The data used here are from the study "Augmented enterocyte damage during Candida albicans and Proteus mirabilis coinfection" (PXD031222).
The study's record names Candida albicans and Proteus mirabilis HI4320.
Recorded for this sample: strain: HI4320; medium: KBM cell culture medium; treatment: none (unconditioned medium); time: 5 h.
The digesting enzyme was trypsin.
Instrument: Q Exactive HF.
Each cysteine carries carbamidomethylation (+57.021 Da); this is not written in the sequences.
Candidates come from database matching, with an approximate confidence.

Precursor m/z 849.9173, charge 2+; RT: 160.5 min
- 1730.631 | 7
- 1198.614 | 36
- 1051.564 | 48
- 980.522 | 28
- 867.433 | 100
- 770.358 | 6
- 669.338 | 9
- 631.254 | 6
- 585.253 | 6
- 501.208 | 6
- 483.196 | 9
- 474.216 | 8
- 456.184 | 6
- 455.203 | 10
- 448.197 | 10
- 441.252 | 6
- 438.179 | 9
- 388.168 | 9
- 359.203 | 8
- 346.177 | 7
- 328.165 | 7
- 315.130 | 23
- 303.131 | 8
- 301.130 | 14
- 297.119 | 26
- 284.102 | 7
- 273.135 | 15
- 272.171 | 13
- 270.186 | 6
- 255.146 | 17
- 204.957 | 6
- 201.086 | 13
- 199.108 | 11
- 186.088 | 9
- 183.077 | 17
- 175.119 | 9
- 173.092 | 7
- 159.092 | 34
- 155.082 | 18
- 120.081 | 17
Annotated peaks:
y1 +R 175.12
y2 +P 272.17
y3 +S 359.20
y5 +FY 669.34
y7 +PT 867.43
y8 +L 980.52
y9 +A 1051.56
y10 +F 1198.61
b2 +EA 201.09
b3 +N 315.13
b4 +W 501.21
y2-NH3 255.15
b2-H2O 183.08
b3-H2O 297.12
b4-H2O 483.20
b5-NH3 631.25
a2 173.09
internal AN 186.09
internal PT 199.11
internal NW-CO 273.14
internal NW 301.13
internal PTF-H2O 328.17
internal PTF 346.18
internal NWF 448.20
Imm-F 120.08
Imm-W 159.09
Rank 1: EANWFALPTFYSPR
Assignment confidence: 0.99
Modifications: none
Formula: C82H111N19O21
Theoretical neutral mass: 1697.8202 Da
Mass error: -0.1 ppm
Bonds covered: 10 of 13
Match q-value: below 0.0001
Protein match: Uracil permease (uraA, B4EY87)
Taxon: Proteus mirabilis
Residues the ladder does not order: E1-A2, P8-T9, F10-Y11